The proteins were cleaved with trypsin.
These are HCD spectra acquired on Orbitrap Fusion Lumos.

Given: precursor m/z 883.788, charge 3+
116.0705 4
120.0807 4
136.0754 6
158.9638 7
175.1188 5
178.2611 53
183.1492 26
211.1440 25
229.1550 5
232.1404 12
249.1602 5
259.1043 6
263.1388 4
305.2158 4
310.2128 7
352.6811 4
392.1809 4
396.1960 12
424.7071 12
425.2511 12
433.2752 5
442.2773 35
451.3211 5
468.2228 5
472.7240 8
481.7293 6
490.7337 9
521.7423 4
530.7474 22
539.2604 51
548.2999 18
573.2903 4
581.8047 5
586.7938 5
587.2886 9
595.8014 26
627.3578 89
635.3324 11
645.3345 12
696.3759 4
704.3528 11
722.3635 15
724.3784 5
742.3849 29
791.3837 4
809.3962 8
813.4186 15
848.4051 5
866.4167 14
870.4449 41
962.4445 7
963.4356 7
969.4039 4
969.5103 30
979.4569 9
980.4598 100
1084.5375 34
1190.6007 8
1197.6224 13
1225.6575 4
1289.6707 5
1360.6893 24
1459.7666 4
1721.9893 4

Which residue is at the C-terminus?
Residue: arginine (R).

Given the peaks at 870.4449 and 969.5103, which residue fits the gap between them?
The residue matching the gap of 99.0654 is valine (V), residue mass 99.0684.

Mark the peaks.
175.1188 y1 +R, 232.1404 y2 +G, 442.2773 y4 +PL, 627.3578 y6 +GQ, 742.3849 y7 +D, 813.4186 y8 +A, 870.4449 y9 +G, 969.5103 y10 +V, 1084.5375 y11 +D, 1197.6224 y12 +L, 1360.6893 y13 +Y, 1459.7666 y14 +V, 433.2752 b2 +(tmtpro)-GA, 548.2999 b3 +N(deam), 635.3324 b4 +S, 722.3635 b5 +S, 809.3962 b6 +S, 866.4167 b7 +G, 980.4598 b8 +N, 1190.6007 b10 +PL, 1289.6707 b11 +V, 425.2511 y4-NH3, 724.3784 y7-H2O, 704.3528 b5-H2O, 791.3837 b6-H2O, 848.4051 b7-H2O, 962.4445 b8-H2O, 963.4356 b8-NH3, 183.1492 int(PL-CO), 211.1440 int(PL), 259.1043 int(SGN), 263.1388 int(VY), 310.2128 int(PLV), 392.1809 int(YLD), 136.0754 immonium Y, 305.2158 whole tag

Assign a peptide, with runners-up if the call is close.
* (tmtpro)-GAN(deam)SSSGNPLVYLDVGADGQPLGR [confident]

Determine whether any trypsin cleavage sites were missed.
No, none.

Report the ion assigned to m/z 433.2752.
The peak at m/z 433.2752 comes from b2, that is, the first 2 residues (GA), charge 1+.